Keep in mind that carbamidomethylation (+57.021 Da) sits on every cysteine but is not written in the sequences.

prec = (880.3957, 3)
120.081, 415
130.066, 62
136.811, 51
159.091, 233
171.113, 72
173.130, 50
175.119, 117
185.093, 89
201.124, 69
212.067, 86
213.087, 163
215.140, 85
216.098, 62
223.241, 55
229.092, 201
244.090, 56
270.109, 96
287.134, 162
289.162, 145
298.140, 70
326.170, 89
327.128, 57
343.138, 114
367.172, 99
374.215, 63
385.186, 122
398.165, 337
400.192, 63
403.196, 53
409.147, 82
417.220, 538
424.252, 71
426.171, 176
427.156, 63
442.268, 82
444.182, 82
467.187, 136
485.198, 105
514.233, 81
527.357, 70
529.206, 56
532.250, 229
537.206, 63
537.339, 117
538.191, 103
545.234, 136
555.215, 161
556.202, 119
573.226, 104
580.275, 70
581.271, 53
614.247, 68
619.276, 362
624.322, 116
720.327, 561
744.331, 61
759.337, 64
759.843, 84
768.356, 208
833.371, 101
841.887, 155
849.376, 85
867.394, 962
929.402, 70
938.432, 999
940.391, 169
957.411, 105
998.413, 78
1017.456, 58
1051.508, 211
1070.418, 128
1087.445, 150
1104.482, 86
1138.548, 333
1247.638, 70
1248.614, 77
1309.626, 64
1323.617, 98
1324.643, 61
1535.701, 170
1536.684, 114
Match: NNNTEPTWFPDGQSLAFTSDQGGR (prob. 99%)
Modified residues: none
Theoretical neutral mass: 2638.1684 Da
Mass error: -1.2 ppm
Intensity explained: 77%
Measured neutral mass: 2638.165 Da
What each peak is: {"938.432": "y9", "867.394": "y8", "720.327": "y7", "417.220": "y4", "120.081": "F immonium", "619.276": "y6", "398.165": "int. PDGQ", "1138.548": "y11", "159.091": "W immonium", "532.250": "y5", "1051.508": "y10", "768.356": "y15 2+", "229.092": "b2", "426.171": "b4-H2O", "1535.701": "y15", "940.391": "b8-NH3", "213.087": "int. PD", "555.215": "b5-H2O", "841.887": "y16 2+", "1087.445": "b9-NH3", "289.162": "y3", "545.234": "a5", "385.186": "int. PTW", "556.202": "b5-NH3", "175.119": "y1", "343.138": "b3", "957.411": "b8", "485.198": "int. PDGQS", "573.226": "b5", "833.371": "y16-NH3 2+", "1323.617": "y13", "270.109": "int. PDG", "185.093": "int. PD-CO", "1104.482": "b9", "212.067": "b2-NH3", "849.376": "y8-H2O", "759.843": "y15-NH3 2+", "444.182": "b4", "514.233": "y5-H2O", "1248.614": "y12-H2O", "201.124": "int. SL", "400.192": "y4-NH3", "427.156": "b4-NH3", "216.098": "int. NT", "744.331": "int. PTWFPD", "244.090": "int. DQ", "173.130": "int. SL-CO"}

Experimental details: The proteins underwent trypsin digestion. Mass spectrometer: Q Exactive. Fragmentation method: HCD.